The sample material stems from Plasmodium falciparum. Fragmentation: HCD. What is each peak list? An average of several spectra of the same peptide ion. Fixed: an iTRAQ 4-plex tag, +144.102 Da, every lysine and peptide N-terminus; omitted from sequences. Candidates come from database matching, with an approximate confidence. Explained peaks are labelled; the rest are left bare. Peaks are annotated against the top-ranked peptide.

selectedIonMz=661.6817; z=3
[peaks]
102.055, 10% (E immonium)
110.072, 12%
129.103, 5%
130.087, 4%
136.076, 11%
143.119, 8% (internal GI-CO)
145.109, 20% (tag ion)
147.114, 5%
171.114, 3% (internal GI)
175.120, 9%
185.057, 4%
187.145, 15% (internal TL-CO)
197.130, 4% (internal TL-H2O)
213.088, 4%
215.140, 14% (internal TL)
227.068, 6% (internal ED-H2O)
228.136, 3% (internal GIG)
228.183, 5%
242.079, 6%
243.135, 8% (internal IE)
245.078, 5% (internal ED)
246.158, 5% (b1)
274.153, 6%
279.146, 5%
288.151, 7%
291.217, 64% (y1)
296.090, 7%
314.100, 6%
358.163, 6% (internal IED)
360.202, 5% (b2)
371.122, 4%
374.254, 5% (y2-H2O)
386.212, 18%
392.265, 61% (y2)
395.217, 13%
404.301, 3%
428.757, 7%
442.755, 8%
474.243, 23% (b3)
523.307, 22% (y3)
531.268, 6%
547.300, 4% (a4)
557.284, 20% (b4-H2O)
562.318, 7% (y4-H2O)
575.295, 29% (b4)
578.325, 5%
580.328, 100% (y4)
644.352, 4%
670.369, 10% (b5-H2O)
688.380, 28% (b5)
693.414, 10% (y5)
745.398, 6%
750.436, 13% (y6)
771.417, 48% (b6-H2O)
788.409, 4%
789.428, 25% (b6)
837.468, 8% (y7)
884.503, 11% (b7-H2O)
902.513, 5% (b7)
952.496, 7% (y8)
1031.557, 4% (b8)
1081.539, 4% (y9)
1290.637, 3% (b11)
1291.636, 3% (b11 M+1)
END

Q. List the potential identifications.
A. TNNTLTIEDSGIGMTK - almost certain

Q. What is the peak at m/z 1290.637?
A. The peak at m/z 1290.637 is the ion b11, which here means the first 11 residues (TNNTLTIEDSG), charge 1+.

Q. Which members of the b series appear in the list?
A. b1, b2, b3, b4, b5, b6, b7, b8 and b11.